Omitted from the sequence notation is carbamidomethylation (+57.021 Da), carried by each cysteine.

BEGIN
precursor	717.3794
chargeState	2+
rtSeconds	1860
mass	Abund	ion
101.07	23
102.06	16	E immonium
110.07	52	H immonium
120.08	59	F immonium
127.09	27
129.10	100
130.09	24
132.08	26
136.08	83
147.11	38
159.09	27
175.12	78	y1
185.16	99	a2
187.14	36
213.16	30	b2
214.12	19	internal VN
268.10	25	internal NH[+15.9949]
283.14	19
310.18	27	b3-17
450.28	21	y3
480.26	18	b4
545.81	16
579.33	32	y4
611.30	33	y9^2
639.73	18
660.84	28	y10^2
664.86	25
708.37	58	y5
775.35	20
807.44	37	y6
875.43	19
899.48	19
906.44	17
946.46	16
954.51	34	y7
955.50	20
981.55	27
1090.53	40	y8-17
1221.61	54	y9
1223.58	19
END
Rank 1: LVNH[+15.9949]FVEEFKR (75%)
Observed mass: 1432.744 Da

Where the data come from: The biological source of the sample is Homo sapiens. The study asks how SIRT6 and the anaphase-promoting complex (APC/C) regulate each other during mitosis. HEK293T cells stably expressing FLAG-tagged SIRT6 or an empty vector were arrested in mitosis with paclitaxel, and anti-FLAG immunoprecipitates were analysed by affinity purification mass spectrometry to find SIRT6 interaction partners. Digestion protease: trypsin. Run on Q Exactive HF, fragmented with HCD.